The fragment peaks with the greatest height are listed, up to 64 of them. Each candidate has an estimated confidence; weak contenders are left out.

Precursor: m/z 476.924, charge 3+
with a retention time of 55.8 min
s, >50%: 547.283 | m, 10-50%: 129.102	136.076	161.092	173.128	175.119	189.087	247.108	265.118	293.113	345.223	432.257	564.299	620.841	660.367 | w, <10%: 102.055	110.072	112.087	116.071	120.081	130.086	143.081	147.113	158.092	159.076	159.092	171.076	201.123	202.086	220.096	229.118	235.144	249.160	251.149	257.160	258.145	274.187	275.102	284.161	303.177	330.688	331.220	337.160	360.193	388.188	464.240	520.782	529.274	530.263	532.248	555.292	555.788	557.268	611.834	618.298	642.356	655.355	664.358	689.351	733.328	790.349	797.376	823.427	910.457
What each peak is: 175.119 y(1); 331.220 y(2); 464.240 y(8) 2+; 520.782 y(9) 2+; 564.299 y(10) 2+; 620.841 y(11) 2+; 664.358 y(12) 2+; 189.087 b(2); 158.092 y(1)-NH3; 555.292 y(10)-H2O 2+; 555.788 y(10)-NH3 2+; 611.834 y(11)-H2O 2+; 655.355 y(12)-H2O 2+; 171.076 b(2)-H2O; 284.161 b(3)-H2O; 161.092 a(2); 258.145 int SIG; 110.072 immonium H; 112.087 immonium R-NH3
Sequence: TSLSIGSTHVDRR (confidence 99%)
Modifications: none | Formula: C58H101N21O21 | Cleavages seen: 7 of 12 | Source protein: ACT domain-containing protein ACR3 (ACR3, O49285) | Residues: 213-225
Looks chimeric with: EYIDSAVR, charge 2, m/z 476.74; its peaks: 274.187 y(2); 293.113 b(2); 345.223 y(3); 432.257 y(4); 547.283 y(5); 660.367 y(6); 823.427 y(7)

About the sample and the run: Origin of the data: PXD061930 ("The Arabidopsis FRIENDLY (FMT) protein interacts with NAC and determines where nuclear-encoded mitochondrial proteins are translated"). The origin of the sample is Arabidopsis thaliana. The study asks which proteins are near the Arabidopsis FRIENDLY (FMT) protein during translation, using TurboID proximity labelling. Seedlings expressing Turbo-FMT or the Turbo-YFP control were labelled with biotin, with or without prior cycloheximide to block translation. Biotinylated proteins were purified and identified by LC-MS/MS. Recorded for this sample: material: seedlings; time: 8 days growth, 6 h biotin labelling; medium: liquid medium; extract: streptavidin-purified biotinylated proteins, on-bead trypsin digest. Digested with trypsin. The instrument was Q Exactive Plus.